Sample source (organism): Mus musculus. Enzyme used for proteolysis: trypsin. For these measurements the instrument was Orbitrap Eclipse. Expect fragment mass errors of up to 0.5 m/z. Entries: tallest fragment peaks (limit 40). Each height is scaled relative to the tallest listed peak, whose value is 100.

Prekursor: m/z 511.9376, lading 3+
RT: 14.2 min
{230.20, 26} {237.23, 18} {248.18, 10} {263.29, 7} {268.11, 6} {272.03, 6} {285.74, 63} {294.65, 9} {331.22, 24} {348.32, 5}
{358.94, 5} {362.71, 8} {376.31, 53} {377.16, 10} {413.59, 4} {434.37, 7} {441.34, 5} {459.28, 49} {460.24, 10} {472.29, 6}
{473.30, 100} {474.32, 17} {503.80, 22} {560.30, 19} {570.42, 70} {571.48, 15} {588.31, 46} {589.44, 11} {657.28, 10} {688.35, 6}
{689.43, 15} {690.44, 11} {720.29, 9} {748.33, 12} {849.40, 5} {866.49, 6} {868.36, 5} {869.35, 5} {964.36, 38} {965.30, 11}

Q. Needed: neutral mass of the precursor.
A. (m/z − 1.00728) × 3 = 1532.791 Da.

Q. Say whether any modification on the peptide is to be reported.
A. Yes. The peptide carries the following: a TMT 6/10/11-plex tag on the N-terminus, carbamidomethylation on C4 and a TMT 6/10/11-plex tag on K9.

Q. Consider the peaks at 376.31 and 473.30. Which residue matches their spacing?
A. The gap comes to 96.99. The residue that fits is proline (P), residue mass 97.05.

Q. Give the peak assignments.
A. 376.31 [y(1) +K[+229.1629]], 473.30 [y(2) +P], 237.23 [y(2)²⁺], 570.42 [y(3) +P], 285.74 [y(3)²⁺], 331.22 [b(1) +[+229.1629]-T], 459.28 [b(2) +Q], 230.20 [b(2)²⁺], 588.31 [b(3) +E], 294.65 [b(3)²⁺], 748.33 [b(4) +C[+57.0215]], 849.40 [b(5) +T], 964.36 [b(6) +D], 441.34 [b(2)-H2O], 560.30 [a(3)], 377.16 [y(1) 13C], 460.24 [b(2) 13C], 474.32 [y(2) 13C], 571.48 [y(3) 13C], 589.44 [b(3) 13C], 965.30 [b(6) 13C]

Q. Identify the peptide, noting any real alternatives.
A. [+229.1629]-TQEC[+57.0215]TDPPK[+229.1629], probability 99%

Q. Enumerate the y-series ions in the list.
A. y1, y2 and y3.

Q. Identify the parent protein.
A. H-2 class I histocompatibility antigen, TLA(B) alpha chain (H2-T3, P14432), residues 204 to 212 (shared; other genes: 4).

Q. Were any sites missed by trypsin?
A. No missed cleavages.

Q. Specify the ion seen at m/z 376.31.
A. Ion: y(1). m/z: 376.31. Corresponds to the last residue (K), charge 1+.